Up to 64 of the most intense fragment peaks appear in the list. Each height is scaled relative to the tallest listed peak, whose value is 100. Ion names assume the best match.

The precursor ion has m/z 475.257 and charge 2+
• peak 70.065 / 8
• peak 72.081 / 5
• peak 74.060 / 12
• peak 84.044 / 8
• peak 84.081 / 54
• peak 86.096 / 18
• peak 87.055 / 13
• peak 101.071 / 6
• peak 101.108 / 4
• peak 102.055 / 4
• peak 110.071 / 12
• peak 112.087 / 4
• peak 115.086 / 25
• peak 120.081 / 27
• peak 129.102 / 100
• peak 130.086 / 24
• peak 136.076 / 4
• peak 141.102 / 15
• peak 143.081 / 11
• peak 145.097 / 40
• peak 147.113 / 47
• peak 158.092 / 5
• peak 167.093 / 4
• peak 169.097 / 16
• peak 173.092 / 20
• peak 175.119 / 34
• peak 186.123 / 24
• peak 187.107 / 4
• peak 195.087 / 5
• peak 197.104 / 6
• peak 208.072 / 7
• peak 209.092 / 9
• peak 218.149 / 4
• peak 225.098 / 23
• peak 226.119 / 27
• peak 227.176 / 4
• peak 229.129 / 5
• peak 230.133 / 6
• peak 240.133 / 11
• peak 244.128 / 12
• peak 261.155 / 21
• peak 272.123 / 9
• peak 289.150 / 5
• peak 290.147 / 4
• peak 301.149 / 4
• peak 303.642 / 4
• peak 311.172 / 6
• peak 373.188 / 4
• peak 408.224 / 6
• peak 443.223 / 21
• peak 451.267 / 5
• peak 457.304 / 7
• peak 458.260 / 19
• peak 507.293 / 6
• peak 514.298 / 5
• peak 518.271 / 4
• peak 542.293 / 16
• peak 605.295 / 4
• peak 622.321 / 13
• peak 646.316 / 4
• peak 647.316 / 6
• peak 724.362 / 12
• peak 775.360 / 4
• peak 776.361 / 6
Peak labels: imm. V = 72.081 | imm. K-NH3 = 84.081 | imm. N = 87.055 | imm. K = 101.108 | a2+ = 115.086 | imm. F = 120.081 | y1-H2O+ = 129.102 | y1-NH3+ = 130.086 | b2+ = 143.081 | y1+ = 147.113 | y2-NH3+ = 244.128 | y2+ = 261.155 | b3-NH3+ = 311.172 | y3+ = 408.224 | b4+ = 443.223 | y4+ = 507.293 | a5+ = 514.298 | b5+ = 542.293 | y5-NH3+ = 605.295 | y5+ = 622.321
Peptide candidates:
1. AAK[Carbamidomethyl]DVFNK | fair, 80%
2. [Carbamidomethyl]-AAKDVFNK | speculative, 10%
Too few site-determining ions to place the modification firmly.
Taxon: Homo sapiens; Neutral mass: 948.499 Da

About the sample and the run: Species listed for the study: Caenorhabditis elegans and Homo sapiens. The peptides result from digestion with trypsin. The peptide ions were fragmented by HCD; the mass spectrometer was Q Exactive HF.